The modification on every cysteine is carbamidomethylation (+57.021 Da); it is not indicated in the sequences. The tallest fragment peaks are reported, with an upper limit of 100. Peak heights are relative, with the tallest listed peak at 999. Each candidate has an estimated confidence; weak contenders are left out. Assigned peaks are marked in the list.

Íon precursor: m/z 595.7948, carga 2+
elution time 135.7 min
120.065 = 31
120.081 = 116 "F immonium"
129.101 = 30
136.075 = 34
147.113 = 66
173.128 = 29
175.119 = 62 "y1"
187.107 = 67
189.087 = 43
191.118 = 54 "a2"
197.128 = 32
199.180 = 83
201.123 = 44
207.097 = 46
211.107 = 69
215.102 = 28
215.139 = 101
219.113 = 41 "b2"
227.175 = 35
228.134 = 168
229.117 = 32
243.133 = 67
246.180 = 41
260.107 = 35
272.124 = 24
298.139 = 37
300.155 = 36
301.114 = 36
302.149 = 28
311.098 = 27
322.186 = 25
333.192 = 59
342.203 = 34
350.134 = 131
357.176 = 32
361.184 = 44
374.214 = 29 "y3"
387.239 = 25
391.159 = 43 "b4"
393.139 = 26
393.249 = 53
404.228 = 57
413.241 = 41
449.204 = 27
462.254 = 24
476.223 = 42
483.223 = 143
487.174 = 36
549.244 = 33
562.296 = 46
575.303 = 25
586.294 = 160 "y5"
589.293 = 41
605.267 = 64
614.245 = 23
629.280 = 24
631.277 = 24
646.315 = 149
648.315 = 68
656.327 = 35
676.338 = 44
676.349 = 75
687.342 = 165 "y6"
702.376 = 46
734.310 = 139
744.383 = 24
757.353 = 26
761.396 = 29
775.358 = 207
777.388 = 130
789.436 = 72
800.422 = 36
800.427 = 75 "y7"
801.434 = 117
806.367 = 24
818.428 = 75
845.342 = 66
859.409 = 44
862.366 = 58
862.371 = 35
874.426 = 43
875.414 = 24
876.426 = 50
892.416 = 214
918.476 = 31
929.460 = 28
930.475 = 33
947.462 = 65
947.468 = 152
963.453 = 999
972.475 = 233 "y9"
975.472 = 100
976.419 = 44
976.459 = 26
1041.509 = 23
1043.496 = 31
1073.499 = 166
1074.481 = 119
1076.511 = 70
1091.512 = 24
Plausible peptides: {"FAGDITPDQAR": "fairly confident"}
Modified residues: none; Molecular formula: C51H79N15O18; Calculated monoisotopic mass: 1189.5728 Da; Precursor mass error: +1.9 ppm; Explained intensity: 14%; Bond coverage: 6 of 10; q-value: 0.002; Source protein: Aspartate-semialdehyde dehydrogenase (asd, A0A6N2RPV9); Measured neutral mass: 1189.575 Da; Order taken from the database: F1-A2, G3-D4, P7-D8, Q9-A10

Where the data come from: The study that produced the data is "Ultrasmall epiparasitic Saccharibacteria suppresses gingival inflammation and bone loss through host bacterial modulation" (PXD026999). Derived from Schaalia odontolytica. Conditions of this sample: material: cell wall; medium: brain heart infusion (BHI) broth; time: 24 h growth; extract: mutanolysin-released cell wall proteins. The protein sample was treated with trypsin for digestion. Data acquired on Orbitrap Fusion.